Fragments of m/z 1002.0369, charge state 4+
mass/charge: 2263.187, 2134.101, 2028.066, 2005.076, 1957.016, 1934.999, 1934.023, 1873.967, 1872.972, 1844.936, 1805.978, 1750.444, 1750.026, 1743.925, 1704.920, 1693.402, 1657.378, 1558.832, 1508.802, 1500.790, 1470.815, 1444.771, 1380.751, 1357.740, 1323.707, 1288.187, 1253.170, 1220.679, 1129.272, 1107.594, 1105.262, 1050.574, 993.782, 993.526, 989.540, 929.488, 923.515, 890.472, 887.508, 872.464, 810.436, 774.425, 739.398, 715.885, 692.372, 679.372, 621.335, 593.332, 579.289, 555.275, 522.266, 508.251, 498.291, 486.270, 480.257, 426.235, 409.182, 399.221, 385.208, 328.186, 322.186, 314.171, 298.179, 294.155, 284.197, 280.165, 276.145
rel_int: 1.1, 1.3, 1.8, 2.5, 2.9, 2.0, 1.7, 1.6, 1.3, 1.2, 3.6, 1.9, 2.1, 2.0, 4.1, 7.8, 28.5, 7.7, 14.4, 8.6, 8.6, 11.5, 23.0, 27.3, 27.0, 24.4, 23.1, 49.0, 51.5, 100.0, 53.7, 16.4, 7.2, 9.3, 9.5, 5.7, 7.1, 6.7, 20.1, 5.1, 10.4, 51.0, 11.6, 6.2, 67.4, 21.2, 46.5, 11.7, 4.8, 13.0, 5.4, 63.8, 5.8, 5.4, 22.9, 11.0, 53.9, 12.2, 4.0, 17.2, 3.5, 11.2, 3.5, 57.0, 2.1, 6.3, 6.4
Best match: GHVDVLAPTVQELAALEKEAQTSFLHLGYLPNQLFR
Chance of being right: 0.99
Chemical formula: C183H286N48O53; Intensity explained: 80%; Cleavages seen: 24 of 35; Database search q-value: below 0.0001; Measured neutral mass: 4004.118 Da; Order taken from the database: G1-V3, P8-T9, E12-L13, A15-E17, S23-F24, P31-L34, F35-R36
Ions assigned:
- b3-18, 276.145
- int. VLA, 284.197
- b3, 294.155
- int. VDV, 314.171
- y2, 322.186
- int. DVL, 328.186
- int. ELAA, 385.208
- int. DVLA, 399.221
- b4, 409.182
- int. PTVQ, 426.235
- a5, 480.257
- b10-18^2, 486.270
- b5, 508.251
- int. PTVQE, 555.275
- b6, 621.335
- y11^2, 679.372
- b7, 692.372
- b14^2, 715.885
- y6, 774.425
- b17^2, 872.464
- y7, 887.508
- b9, 890.472
- b10, 989.540
- y8, 1050.574
- y29^3, 1105.262
- y9, 1107.594
- y10, 1220.679
- y22^2, 1288.187
- y23^2, 1323.707
- y11, 1357.740
- y25^2, 1444.771
- y12, 1470.815
- y26^2, 1508.802
- y29^2, 1657.378
- y14, 1704.920
- b17, 1743.925
- y15, 1805.978
- y16, 1934.023
- y17, 2005.076
- y18, 2134.101

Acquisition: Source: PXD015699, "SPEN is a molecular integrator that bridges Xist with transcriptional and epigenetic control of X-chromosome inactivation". Sample: Mus musculus. Experimental condition: material: nuclear extract; extract: GFP-trap immunoprecipitate. Digest: trypsin. Setup: Q Exactive HF-X, HCD.